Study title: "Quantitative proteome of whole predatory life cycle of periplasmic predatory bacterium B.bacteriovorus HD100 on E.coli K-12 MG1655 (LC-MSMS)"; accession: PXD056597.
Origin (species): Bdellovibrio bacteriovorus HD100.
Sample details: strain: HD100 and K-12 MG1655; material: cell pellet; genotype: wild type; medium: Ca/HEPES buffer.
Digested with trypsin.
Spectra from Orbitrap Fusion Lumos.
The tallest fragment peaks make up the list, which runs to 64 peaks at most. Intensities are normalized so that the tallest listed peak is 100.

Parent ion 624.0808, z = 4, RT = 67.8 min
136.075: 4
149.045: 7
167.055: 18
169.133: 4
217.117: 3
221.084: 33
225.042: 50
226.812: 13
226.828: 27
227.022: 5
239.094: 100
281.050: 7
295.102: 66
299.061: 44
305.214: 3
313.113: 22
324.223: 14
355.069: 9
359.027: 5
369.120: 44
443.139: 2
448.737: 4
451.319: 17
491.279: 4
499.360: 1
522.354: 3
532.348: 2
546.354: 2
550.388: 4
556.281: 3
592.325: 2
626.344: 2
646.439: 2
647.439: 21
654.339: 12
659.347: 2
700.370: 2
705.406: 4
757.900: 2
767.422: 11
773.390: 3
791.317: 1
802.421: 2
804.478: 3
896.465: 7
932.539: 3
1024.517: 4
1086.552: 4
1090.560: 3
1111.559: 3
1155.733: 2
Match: (+304.21)-ADYLEQSSTM(+15.99)ASEIPVK(+304.21) (high, 99%)
PTMs: a TMTpro tag on the N-terminus, oxidation on M10 and a TMTpro tag on K17
Formula: C96[13C]14H179N21[15N]4O37S
Calculated mass: 2492.2966 Da
Precursor mass error: -1.0 ppm
Matched intensity: 17%
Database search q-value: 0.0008
Measured neutral mass: 2492.294 Da
Residues whose order the peaks leave open: A1-D2, S8-I14
Assignments:
m/z 136.08: Y immonium
m/z 305.21: intact tag
m/z 324.22: y3(2+)
m/z 451.32: y1
m/z 491.28: b2
m/z 550.39: y2
m/z 626.34: a3
m/z 647.44: y3
m/z 654.34: b3
m/z 767.42: b4
m/z 896.47: b5
m/z 1024.52: b6
m/z 1111.56: b7